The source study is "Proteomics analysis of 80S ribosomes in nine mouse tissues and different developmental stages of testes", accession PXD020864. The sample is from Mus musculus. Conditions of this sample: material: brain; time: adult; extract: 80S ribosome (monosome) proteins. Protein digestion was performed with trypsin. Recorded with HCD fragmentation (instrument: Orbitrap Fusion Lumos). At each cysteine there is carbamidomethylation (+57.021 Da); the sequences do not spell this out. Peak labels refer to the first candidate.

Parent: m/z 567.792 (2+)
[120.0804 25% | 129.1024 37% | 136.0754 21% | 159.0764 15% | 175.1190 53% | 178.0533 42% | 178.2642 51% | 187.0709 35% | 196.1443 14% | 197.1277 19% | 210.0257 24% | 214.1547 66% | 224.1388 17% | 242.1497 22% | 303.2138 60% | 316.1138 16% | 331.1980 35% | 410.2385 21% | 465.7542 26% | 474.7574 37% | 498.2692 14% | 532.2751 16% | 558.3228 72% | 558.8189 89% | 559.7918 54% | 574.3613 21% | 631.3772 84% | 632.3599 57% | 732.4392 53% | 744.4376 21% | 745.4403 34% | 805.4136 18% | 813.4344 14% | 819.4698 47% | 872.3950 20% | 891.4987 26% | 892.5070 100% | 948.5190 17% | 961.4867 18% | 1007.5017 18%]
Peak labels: 175.1190 [y1] | 303.2138 [y2] | 574.3613 [y5] | 631.3772 [y6] | 732.4392 [y7] | 819.4698 [y8] | 410.2385 [y8++] | 948.5190 [y9] | 474.7574 [y9++] | 532.2751 [y10++] | 187.0709 [b2] | 316.1138 [b3] | 465.7542 [y9-H2O++] | 159.0764 [a2]
Proposed sequence: ADESTGSIAKR
How sure: very strong
Lower-ranked matches: none
Formula: C45H79N15O19 | Calculated monoisotopic mass: 1133.5677 Da | Bond coverage: 8 of 10 | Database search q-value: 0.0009